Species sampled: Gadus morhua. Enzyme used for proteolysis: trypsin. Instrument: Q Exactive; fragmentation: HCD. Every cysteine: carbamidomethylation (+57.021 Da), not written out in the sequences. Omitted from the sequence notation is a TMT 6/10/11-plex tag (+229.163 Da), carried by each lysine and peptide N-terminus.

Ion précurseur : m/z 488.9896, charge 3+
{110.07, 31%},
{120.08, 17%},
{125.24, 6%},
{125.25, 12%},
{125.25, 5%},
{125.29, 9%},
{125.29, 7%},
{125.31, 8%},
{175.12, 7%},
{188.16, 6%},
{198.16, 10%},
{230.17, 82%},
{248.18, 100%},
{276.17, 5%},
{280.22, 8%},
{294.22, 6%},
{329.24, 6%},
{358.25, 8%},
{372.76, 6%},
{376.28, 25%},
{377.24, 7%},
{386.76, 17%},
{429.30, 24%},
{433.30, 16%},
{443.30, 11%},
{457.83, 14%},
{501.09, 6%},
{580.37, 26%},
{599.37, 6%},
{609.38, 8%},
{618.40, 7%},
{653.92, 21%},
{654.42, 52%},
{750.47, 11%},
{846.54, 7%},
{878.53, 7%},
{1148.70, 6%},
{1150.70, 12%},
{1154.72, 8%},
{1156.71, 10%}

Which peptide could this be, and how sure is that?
{"KQGIFGK": "99%"}

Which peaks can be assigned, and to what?
immonium F at 120.08 | tag ion at 230.17 | b(1)^2 at 294.22 | b(2)^2 at 358.25 | y(1) at 376.28 | b(3)^2 at 386.76 | y(2) at 433.30 | b(4)^2 at 443.30 | y(3) at 580.37 | y(5) at 750.47 | y(6) at 878.53

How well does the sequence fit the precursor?
Expected m/z 488.9884; deviation +2.5 ppm.

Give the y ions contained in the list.
y1, y2, y3, y5 and y6.

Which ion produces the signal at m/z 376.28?
The peak at m/z 376.28 comes from y(1), that is, the last residue (K), charge 1+.